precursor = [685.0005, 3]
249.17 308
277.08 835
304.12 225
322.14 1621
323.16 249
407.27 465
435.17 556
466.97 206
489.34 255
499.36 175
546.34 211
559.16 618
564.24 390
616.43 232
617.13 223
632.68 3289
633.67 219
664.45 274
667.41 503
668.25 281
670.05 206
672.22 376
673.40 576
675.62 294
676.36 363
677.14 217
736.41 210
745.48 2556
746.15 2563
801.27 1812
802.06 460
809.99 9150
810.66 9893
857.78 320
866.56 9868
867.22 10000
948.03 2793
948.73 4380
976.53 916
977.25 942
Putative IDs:
1. TGYIEEEDIATLNDWRK: 0.99
Molecular formula: C90H137N23O32 | Calculated mass: 2051.9800 Da | Share of listed intensity explained: 64% | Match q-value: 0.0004 | Order taken from the database: D8-A10, T11-D14, W15-K17
Fragment matches:
m/z 489.34: y3
m/z 466.97: y7^2
m/z 616.43: y10^2
m/z 745.48: y12^2
m/z 809.99: y13^2
m/z 866.56: y14^2
m/z 948.03: y15^2
m/z 632.68: y15^3
m/z 976.53: y16^2
m/z 322.14: b3
m/z 435.17: b4
m/z 564.24: b5
m/z 304.12: b3-H2O
m/z 546.34: b5-H2O
m/z 867.22: b15-H2O^2
m/z 801.27: y13-H2O^2 or y13-NH3^2

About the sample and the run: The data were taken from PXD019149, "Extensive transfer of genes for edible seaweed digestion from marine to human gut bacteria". The biological material was derived from Bacteroides thetaiotaomicron. The sample: strain: 3731. The sample was digested using trypsin. Spectra from LTQ Orbitrap Classic, fragmentation method CID. Fragment m/z values are accurate only to about 0.5.